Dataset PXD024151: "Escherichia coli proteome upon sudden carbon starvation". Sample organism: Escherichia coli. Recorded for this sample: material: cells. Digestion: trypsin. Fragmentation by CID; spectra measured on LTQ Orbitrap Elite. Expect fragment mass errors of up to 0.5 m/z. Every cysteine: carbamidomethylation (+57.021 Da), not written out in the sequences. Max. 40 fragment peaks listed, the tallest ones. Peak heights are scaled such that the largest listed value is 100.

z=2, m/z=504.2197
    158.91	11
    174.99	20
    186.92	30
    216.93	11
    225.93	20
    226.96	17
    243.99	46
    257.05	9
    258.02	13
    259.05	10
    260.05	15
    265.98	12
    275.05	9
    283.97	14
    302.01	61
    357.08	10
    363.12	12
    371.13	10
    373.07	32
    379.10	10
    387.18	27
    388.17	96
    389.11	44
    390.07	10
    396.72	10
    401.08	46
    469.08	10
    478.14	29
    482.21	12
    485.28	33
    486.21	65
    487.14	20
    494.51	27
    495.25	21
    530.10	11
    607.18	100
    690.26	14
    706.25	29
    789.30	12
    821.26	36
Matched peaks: [(174.99, "y1"), (363.12, "y3"), (478.14, "y4"), (607.18, "y5"), (706.25, "y6"), (821.26, "y7"), (186.92, "b2"), (302.01, "b3"), (401.08, "b4"), (530.10, "b5"), (283.97, "b3-H2O"), (158.91, "a2"), (495.25, "precursor-H2O 2+")]
Shortlist:
1. DADVEDTSR | 99%
Formula: C38H62N12O20
Matched intensity: 41%
Cleavages seen: 6 of 8
Neutral mass: 1006.425 Da